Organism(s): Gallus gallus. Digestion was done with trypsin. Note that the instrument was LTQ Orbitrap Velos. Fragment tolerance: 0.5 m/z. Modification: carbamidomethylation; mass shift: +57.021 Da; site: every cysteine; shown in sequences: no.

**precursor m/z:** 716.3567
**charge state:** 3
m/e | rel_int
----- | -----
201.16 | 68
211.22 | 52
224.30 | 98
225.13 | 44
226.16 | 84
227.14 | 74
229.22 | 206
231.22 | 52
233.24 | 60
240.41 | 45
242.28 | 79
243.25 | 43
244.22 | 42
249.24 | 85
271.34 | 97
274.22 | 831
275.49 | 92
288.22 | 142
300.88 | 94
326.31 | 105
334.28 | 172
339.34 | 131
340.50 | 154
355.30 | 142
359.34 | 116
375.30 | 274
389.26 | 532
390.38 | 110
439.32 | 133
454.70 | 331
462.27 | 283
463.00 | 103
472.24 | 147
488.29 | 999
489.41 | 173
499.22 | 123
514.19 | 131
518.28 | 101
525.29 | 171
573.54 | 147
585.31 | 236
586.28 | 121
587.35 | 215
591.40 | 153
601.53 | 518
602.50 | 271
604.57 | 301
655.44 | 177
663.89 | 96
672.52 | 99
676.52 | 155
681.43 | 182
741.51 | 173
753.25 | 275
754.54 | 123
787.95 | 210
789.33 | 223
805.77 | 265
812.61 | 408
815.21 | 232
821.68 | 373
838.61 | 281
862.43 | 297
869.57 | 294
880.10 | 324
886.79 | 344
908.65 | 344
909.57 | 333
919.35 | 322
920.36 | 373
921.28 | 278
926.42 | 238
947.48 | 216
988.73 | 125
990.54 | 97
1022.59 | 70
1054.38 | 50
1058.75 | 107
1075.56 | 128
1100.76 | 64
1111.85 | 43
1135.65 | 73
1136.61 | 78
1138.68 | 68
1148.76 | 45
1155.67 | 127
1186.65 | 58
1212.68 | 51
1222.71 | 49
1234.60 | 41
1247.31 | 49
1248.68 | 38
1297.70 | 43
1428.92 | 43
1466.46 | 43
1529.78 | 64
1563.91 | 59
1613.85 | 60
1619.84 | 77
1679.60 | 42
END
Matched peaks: 233.24 is a2; 274.22 is y2; 375.30 is b3; 389.26 is y3; 390.38 is y3 isotope; 472.24 is b4; 488.29 is y4; 489.41 is y4 isotope; 585.31 is b5; 586.28 is b5 isotope; 601.53 is y5; 602.50 is y5 isotope; 789.33 is y7; 821.68 is b15-H2O 2+; 838.61 is y15 2+; 880.10 is b16 2+; 886.79 is y16 2+; 1135.65 is y10; 1529.78 is b14-NH3
Top candidate: FINPIQNGQCADSTLVDVR (0.99)
Modifications: only the fixed ones; Monoisotopic mass: 2146.0477 Da; Share of listed intensity explained: 35%; Bond coverage: 9 of 18; Observed mass: 2146.048 Da; Residues whose order the peaks leave open: F1-N3, Q6-Q9, C10-D12, S13-T14, V18-R19